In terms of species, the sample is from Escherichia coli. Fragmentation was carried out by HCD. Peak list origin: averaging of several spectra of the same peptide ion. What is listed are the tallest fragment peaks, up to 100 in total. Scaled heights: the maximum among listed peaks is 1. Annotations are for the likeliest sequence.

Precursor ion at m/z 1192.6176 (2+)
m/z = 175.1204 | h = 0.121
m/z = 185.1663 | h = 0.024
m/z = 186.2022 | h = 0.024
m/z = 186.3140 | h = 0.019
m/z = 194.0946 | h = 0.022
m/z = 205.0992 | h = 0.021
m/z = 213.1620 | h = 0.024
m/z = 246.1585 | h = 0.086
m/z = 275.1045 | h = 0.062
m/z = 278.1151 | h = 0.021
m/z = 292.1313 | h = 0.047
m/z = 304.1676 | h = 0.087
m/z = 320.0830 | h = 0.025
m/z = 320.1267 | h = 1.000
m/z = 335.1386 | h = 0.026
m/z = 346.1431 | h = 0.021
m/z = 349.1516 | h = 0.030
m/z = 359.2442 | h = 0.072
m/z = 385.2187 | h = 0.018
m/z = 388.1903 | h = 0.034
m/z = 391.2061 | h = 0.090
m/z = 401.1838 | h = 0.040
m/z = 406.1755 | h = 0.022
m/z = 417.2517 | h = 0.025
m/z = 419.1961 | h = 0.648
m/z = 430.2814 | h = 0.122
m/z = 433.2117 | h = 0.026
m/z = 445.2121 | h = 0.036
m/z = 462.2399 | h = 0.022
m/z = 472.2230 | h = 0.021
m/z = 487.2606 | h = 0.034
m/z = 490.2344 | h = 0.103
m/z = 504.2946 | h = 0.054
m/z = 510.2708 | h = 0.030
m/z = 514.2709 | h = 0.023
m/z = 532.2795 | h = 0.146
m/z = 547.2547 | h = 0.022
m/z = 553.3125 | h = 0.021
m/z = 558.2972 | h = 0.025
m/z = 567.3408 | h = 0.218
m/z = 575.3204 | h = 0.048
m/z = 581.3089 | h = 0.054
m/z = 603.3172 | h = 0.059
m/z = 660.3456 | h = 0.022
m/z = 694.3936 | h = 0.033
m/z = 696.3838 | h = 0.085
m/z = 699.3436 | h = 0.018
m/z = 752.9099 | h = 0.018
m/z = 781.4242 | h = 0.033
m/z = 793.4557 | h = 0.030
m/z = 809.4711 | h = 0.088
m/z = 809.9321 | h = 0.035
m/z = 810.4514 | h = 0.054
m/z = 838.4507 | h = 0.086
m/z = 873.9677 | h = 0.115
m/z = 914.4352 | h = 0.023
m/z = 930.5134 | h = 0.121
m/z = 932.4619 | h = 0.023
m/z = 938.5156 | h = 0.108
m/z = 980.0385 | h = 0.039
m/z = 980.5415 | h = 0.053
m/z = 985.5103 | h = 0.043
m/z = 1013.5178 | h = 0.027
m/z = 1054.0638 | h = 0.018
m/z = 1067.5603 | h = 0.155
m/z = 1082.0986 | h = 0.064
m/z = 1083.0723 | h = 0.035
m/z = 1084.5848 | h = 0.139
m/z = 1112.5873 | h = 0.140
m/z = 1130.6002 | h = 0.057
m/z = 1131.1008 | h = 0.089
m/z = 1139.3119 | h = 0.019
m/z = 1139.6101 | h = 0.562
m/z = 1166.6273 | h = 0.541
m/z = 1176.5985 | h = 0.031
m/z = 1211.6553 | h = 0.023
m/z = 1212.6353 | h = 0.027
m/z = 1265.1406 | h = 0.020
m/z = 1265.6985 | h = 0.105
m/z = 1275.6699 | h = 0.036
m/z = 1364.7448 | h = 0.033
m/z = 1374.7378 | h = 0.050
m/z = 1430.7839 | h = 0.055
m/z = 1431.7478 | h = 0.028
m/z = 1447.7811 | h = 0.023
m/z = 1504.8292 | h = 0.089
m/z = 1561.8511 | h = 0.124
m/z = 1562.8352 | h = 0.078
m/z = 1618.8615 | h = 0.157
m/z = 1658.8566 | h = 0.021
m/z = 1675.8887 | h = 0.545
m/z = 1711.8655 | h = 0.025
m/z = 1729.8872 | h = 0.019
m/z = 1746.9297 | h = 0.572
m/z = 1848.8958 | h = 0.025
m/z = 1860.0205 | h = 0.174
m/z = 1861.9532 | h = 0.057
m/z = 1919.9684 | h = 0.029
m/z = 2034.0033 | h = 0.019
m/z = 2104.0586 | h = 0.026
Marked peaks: 175.12 = y1; 246.16 = y2; 359.24 = y3; 430.28 = y4; 567.34 = y5; 696.38 = y6; 809.47 = y7; 938.52 = y8; 1067.56 = y9; 1166.63 = y10; 1265.70 = y11; 320.13 = b3; 419.20 = b4; 532.28 = b5; 1013.52 = b20(2+); 1504.83 = y14-64; 1561.85 = y15-64; 1618.86 = y16-64; 1675.89 = y17-64; 401.18 = b4-18; 514.27 = b5-18; 292.13 = a3; 391.21 = a4; 185.17 = internal-VI-28; 205.10 = internal-GF; 213.16 = internal-VI; 304.17 = internal-GFV; 417.25 = internal-GFVI; 1562.84 = y15-64+i
Peptide matches: {"DGFVIA[+42.0470]GGGGM[+15.9949]VVVEELEHALAR": "near certain, 99%"}
Elemental formula: C105H170N28O33S; Calculated monoisotopic mass: 2383.2206 Da; Share of listed intensity explained: 55%; Bonds covered: 14 of 22; Source protein: 3-oxoacyl-[acyl-carrier-protein] synthase 1 (fabB, P0A953); Position in protein: 227-249; Protein's organism: Escherichia coli; Stretches of unproven order: D1-F3, A6-V12